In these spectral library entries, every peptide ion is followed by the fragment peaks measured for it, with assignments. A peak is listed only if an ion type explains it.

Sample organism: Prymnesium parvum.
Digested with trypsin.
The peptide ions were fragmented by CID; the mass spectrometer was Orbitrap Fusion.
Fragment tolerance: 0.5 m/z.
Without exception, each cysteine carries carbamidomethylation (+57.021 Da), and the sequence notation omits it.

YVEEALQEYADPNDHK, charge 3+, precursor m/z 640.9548
235.19 = 27 <a2>
263.13 = 13 <b2>
480.23 = 4 <y8²⁺>
608.73 = 7 <y10²⁺>
610.42 = 6 <y5>
665.24 = 10 <y11²⁺>
700.78 = 6 <y12²⁺>
725.43 = 7 <y6>
765.67 = 9 <y13²⁺>
829.85 = 100 <y14²⁺>
Confidence: 99%

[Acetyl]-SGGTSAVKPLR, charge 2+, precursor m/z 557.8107
169.19 = 3 <b2-H2O>
175.09 = 15 <y1>
244.12 = 14 <b3>
317.14 = 5 <a4>
327.23 = 11 <b4-H2O>
345.20 = 29 <b4>
368.19 = 3 <y3-NH3>
385.32 = 82 <y3>
432.09 = 3 <b5>
436.21 = 8 <y8²⁺>
485.19 = 42 <b6-H2O>
493.31 = 23 <y10²⁺>
503.11 = 14 <b6>
513.38 = 57 <y4>
548.86 = 100 <parent-H2O²⁺>
584.20 = 7 <b7-H2O>
602.25 = 11 <b7>
612.44 = 45 <y5>
683.47 = 21 <y6>
770.47 = 31 <y7>
Confidence: 99%

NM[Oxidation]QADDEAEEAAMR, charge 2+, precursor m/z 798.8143
306.02 = 24 <y2>
373.09 = 14 <b3-NH3>
390.05 = 20 <b3>
448.28 = 30 <y4>
461.29 = 34 <b4>
777.51 = 57 <y7>
789.37 = 100 <parent-H2O²⁺>
906.22 = 19 <y8>
1136.32 = 45 <y10>
1207.52 = 28 <y11>
Confidence: 98%

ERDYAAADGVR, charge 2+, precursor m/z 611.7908
175.18 = 7 <y1>
269.14 = 10 <b2-NH3>
286.14 = 6 <b2>
331.21 = 99 <y3>
401.26 = 10 <b3>
499.38 = 6 <y5-H2O>
517.27 = 8 <y5>
547.25 = 35 <b4-NH3>
564.26 = 7 <b4>
603.27 = 72 <parent-H2O²⁺>
659.24 = 7 <y7>
706.31 = 5 <b6>
822.39 = 10 <y8>
823.38 = 6 <y8 isotope>
875.21 = 8 <b8-NH3>
892.35 = 100 <b8>
893.39 = 30 <b8 isotope>
1048.48 = 14 <b10>
Confidence: 99%

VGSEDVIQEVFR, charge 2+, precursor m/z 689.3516
322.19 = 40 <y2>
355.18 = 7 <b4-H2O>
373.16 = 8 <b4>
421.29 = 25 <y3>
470.24 = 20 <b5-H2O>
488.23 = 20 <b5>
550.36 = 42 <y4>
551.34 = 17 <y4 isotope>
569.28 = 23 <b6-H2O>
587.24 = 22 <b6>
588.28 = 8 <b6 isotope>
611.35 = 13 <y10²⁺>
678.39 = 78 <y5>
679.39 = 25 <y5 isotope>
680.36 = 35 <parent-H2O²⁺>
682.33 = 6 <b7-H2O>
700.40 = 15 <b7>
791.51 = 100 <y6>
792.43 = 29 <y6 isotope>
828.51 = 16 <b8>
829.46 = 5 <b8 isotope>
890.57 = 26 <y7>
891.50 = 10 <y7 isotope>
957.46 = 9 <b9>
1005.58 = 25 <y8>
1006.56 = 15 <y8 isotope>
1038.59 = 6 <b10-H2O>
1056.55 = 25 <b10>
1057.42 = 9 <b10 isotope>
1134.57 = 7 <y9>
1175.59 = 5 <a11>
Confidence: 99%

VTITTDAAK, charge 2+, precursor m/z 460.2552
173.12 = 20 <a2>
201.11 = 42 <b2>
289.16 = 2 <y3>
296.19 = 24 <b3-H2O>
360.14 = 12 <y7²⁺>
386.21 = 2 <y4-H2O>
404.36 = 3 <y4>
415.20 = 7 <b4>
416.27 = 1 <b4 isotope>
451.27 = 64 <parent-H2O²⁺>
487.25 = 3 <y5-H2O>
505.26 = 12 <y5>
606.33 = 44 <y6>
719.44 = 100 <y7>
820.47 = 11 <y8>
Confidence: 99%